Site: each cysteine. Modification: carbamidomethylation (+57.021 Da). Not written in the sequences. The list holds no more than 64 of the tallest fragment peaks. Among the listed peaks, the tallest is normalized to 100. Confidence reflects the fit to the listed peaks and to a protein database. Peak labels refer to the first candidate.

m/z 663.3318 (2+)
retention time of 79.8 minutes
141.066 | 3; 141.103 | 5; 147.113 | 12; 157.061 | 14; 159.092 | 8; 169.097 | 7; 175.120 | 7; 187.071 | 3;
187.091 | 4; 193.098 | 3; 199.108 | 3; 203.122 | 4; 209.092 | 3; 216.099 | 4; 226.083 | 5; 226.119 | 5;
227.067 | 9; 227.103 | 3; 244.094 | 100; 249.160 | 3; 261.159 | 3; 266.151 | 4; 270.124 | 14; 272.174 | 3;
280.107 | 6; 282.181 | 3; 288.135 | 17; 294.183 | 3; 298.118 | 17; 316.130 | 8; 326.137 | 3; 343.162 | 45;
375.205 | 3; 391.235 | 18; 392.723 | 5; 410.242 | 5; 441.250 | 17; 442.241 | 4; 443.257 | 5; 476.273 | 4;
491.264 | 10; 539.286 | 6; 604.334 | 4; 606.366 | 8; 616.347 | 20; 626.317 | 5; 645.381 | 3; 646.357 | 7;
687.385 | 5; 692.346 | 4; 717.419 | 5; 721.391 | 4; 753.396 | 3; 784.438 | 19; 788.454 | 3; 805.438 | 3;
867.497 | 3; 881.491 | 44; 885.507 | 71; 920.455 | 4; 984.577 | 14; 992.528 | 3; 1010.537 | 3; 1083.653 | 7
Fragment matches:
147.113	y1 +K
294.183	y2 +F
391.235	y3 +P
616.347	y5 +PQ
687.385	y6 +A
784.438	y7 +P
392.723	y7^2
881.491	y8 +P
441.250	y8^2
1010.537	y9 +E
316.130	b2 +EW
992.528	y9-H2O
298.118	b2-H2O
288.135	a2
266.151	internal PPA
491.264	internal PPAPQ
159.092	Imm-W
Interpretation: EWEPPAPQPFK (firm, 99%)
Modified residues: none
Chemical formula: C64H88N14O17
Calculated mass: 1324.6452 Da
Backbone bonds with an ion: 8 of 10
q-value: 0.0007
From protein: Eukaryotic translation initiation factor 3 subunit B (eIF3-S9, Q1HDZ5)
Neutral mass: 1324.649 Da
Residues whose order the peaks leave open: E1-W2, P7-Q8
Further peaks fit a co-eluting peptide: DQVVPALQESLK/2 at m/z 663.87, with b2 244.094, b3 343.162, y4 476.273, b5 539.286, y5 604.334, y6 717.419, y7 788.454, y8 885.507, y9 984.577

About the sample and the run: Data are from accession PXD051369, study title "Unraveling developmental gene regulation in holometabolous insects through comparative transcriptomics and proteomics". The sample was taken from Bombyx mori. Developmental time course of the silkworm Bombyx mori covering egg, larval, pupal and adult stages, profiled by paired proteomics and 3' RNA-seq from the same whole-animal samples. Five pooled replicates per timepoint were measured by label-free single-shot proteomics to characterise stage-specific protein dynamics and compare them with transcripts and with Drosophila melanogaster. Sample details: material: whole animal; time: pupa, day 3 post-pupation; stage: pupa. Enzyme used for proteolysis: trypsin. Note that the data were acquired on Orbitrap Exploris 480 with HCD fragmentation.